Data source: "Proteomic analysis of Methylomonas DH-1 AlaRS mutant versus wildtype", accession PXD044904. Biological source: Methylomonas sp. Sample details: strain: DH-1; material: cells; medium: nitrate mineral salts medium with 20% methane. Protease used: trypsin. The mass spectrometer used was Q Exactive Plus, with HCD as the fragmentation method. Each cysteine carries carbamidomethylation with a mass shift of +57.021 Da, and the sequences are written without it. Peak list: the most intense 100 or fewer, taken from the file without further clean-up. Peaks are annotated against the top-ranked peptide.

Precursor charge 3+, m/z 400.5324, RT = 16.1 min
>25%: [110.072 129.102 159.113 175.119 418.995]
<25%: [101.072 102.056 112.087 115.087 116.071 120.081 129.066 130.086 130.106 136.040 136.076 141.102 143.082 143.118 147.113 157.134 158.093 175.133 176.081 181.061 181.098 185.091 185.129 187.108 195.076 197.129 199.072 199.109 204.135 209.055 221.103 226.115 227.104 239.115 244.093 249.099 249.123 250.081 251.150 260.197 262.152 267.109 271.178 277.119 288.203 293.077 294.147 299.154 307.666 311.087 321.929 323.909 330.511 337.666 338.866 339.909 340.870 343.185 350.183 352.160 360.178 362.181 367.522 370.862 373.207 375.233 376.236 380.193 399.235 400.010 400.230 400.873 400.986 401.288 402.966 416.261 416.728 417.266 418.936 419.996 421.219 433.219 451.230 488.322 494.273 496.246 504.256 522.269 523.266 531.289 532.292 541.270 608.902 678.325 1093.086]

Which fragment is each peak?
mz,ion
175.119,y1 +R
288.203,y2 +L
416.261,y3 +Q
531.289,y4 +D
678.325,y5 +M[Oxidation]
267.109,b2 +EH
380.193,b3 +L
451.230,b4 +A
522.269,b5 +A
158.093,y1-NH3
271.178,y2-NH3
249.099,b2-H2O
362.181,b3-H2O
433.219,b4-H2O
504.256,b5-H2O
102.056,a1
239.115,a2
494.273,a5
101.072,imm(Q)
110.072,imm(H)
112.087,imm(R-NH3)
417.266,y3 isotope
532.292,y4 isotope

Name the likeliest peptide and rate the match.
EHLAAM[Oxidation]DQLR
Conf.: high
Other contenders: none

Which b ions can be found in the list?
b2, b3, b4 and b5.